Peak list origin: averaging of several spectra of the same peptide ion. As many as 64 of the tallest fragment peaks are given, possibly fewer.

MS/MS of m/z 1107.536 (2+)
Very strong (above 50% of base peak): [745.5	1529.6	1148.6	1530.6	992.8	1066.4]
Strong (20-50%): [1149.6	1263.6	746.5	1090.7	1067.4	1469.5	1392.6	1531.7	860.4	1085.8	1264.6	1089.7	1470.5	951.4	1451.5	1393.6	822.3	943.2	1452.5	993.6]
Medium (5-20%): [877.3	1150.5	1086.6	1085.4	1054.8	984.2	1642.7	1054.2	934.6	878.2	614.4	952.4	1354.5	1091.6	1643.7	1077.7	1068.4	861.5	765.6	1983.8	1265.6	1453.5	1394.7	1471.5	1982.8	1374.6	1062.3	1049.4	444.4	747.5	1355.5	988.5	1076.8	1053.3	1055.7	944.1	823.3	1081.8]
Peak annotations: 614.4: y6, 745.5: y7, 746.5: y7 isotope, 765.6: y13++, 822.3: b7, 823.3: b7 isotope, 860.4: y8, 861.5: y8 isotope, 951.4: b8, 952.4: b8 isotope, 988.5: y9, 992.8: y17++, 1049.4: b9-NH3, 1066.4: b9, 1067.4: b9 isotope, 1148.6: y10, 1149.6: y10 isotope, 1263.6: y11, 1264.6: y11 isotope, 1354.5: b11, 1355.5: b11 isotope, 1374.6: y12-H2O, 1392.6: y12, 1393.6: y12 isotope, 1451.5: b12-H2O, 1469.5: b12, 1470.5: b12 isotope, 1529.6: y13, 1530.6: y13 isotope, 1642.7: y14, 1643.7: y14 isotope, 1982.8: b17, 1983.8: b17 isotope
Best match: TEVNQIHEDC(+57.02)KDMGLLVGR (confidence 99%)
Explained intensity: 67%
Bonds covered: 11 of 18
Protein match: Alanine--glyoxylate aminotransferase 2, mitochondrial (Agxt2, Q64565)
Order not fixed by the main ion series: T1-E2, V3-Q5, G14-V17, G18-R19

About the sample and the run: The sample was obtained from Rattus norvegicus. The fragments were produced by CID. Expect fragment mass errors of up to 0.5 m/z.